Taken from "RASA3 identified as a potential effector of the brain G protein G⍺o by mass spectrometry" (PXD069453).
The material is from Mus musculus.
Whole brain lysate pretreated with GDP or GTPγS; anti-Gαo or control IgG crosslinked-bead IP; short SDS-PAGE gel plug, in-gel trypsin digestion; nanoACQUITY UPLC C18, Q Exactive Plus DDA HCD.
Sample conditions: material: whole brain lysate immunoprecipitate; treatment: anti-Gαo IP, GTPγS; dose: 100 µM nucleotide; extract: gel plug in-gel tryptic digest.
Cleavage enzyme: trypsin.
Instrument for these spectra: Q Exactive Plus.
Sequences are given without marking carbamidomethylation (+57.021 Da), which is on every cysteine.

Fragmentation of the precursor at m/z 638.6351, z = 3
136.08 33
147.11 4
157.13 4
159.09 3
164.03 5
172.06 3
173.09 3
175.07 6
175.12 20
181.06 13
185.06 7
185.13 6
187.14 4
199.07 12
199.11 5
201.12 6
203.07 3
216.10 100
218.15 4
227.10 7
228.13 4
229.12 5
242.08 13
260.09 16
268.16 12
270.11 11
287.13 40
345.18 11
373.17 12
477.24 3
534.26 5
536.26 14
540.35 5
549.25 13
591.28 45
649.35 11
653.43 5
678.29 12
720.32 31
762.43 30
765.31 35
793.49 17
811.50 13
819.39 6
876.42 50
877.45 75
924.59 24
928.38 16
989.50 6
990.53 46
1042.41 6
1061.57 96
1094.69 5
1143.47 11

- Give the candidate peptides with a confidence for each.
    DSGIIATLTNYSENMER | 99%

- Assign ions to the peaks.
  136.08 = immonium Y | 175.07 = a2 | 175.12 = y1 | 185.06 = b2-H2O | 203.07 = b2 | 242.08 = b3-H2O | 260.09 = b3 | 287.13 = y2-NH3 | 345.18 = a4 | 373.17 = b4 | 549.25 = y4 | 678.29 = y5 | 765.31 = y6 | 819.39 = y14-NH3²⁺ | 928.38 = y7 | 1042.41 = y8 | 1143.47 = y9

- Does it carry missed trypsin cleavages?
  There are none.

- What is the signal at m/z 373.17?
  The signal at m/z 373.17 corresponds to b4, namely the first 4 residues (DSGI), charge 1+.

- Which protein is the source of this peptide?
  Protein TANC2 (Tanc2, A2A690), residues 178 to 194.

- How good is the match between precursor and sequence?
  By calculation the m/z is 638.6352, which means an error of -0.1 ppm.